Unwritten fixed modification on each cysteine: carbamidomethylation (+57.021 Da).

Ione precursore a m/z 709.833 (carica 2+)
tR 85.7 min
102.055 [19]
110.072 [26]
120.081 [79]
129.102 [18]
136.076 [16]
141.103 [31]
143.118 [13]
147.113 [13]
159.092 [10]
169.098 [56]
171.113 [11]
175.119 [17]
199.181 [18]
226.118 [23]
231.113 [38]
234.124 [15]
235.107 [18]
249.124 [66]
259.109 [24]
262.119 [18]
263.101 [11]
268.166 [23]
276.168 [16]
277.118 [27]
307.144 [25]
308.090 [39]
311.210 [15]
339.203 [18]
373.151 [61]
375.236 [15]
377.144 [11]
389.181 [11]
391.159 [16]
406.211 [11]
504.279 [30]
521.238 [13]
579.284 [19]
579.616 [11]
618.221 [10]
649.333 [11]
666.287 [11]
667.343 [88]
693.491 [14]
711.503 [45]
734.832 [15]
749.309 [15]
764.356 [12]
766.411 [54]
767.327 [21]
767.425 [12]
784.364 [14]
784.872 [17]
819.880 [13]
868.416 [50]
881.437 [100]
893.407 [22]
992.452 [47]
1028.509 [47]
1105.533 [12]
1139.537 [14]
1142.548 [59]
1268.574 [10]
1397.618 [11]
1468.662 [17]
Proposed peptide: EFNFDVYEVTR
Match confidence: very high
Modifications: none
Cleavages seen: 9 of 10
Observed mass: 1417.651 Da
Order not shown by the fragments: E1-F2
Ion assignments: a1 = 102.06 | immonium F = 120.08 | immonium Y = 136.08 | y1 = 175.12 | int. FN-CO = 234.12 | int. FD-CO = 235.11 | a2 = 249.12 | b2-H2O = 259.11 | int. FN = 262.12 | int. FD = 263.10 | y2 = 276.17 | b2 = 277.12 | b3-H2O = 373.15 | y3 = 375.24 | int. NFD = 377.14 | b3 = 391.16 | y4 = 504.28 | y5-H2O = 649.33 | y5 = 667.34 | y6 = 766.41 | y7 = 881.44 | y8 = 1028.51 | y9 = 1142.55

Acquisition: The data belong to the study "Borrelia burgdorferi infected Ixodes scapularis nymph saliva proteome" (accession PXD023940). Recorded for this sample: organism: Ixodes scapularis; material: saliva. Digested with trypsin. The mass spectrometer used for acquisition was Q Exactive.